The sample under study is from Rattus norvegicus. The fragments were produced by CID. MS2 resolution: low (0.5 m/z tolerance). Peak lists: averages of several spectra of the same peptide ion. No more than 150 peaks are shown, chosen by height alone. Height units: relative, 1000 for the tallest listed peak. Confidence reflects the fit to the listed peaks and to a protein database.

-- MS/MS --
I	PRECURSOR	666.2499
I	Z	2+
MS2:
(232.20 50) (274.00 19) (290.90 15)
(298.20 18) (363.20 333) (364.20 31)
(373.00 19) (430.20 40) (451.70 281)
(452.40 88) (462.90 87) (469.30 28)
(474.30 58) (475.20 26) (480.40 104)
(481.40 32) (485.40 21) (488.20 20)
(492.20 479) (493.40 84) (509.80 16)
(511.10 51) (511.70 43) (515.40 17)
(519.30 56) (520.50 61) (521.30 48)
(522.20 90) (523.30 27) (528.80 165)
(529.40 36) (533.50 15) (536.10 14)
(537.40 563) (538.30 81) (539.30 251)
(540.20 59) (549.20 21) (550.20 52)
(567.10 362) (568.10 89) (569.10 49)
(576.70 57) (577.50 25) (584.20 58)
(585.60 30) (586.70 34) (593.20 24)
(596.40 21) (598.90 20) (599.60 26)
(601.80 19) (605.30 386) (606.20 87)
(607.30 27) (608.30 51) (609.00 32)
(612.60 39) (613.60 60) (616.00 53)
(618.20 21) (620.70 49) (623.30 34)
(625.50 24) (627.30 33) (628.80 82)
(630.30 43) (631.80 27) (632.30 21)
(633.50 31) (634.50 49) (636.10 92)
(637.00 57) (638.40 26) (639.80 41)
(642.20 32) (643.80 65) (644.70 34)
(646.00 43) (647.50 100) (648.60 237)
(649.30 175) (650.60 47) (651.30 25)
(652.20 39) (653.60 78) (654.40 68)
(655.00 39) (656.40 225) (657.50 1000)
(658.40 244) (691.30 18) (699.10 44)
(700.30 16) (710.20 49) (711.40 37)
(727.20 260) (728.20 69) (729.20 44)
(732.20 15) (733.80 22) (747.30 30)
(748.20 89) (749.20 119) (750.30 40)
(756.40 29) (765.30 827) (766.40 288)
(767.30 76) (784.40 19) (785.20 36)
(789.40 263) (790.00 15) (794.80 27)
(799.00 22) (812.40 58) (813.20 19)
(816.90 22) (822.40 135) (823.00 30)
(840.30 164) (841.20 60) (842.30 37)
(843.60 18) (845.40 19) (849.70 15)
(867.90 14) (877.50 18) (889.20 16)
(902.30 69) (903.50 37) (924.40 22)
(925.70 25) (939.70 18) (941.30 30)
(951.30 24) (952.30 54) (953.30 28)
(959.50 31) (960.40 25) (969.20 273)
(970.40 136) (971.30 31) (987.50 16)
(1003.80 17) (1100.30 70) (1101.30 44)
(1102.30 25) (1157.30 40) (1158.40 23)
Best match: C[Pyro-carbamidomethyl]DNGHC[Carbamidomethyl]IEMGR
ID confidence: confident
Could also be: none
Theoretical neutral mass: 1330.4853 Da
Backbone bonds with an ion: 9 of 10
Organism: Rattus norvegicus
Stretches of unproven order: C1-D2
Assigned peaks: 657.50: prec-18^2+; 765.30: y6; 537.40: y9^2+; 492.20: y4; 605.30: y5; 567.10: b5; 363.20: y3; 766.40: y6 iso1; 451.70: y7^2+; 969.20: b8; 727.20: b6; 840.30: b7; 480.40: y8^2+; 568.10: b5 iso1; 748.20: y6-17; 606.20: y5 iso1; 493.40: y4 iso1; 1100.30: b9; 902.30: y7; 728.20: b6 iso1; 841.20: b7 iso1; 952.30: b8-17; 232.20: y2; 710.20: b6-17; 1101.30: b9 iso1; 1157.30: b10; 959.50: y8; 364.20: y3 iso1; 747.30: y6-18; 953.30: b8-17 iso1; 951.30: b8-18; 1158.40: b10 iso1; 549.20: b5-18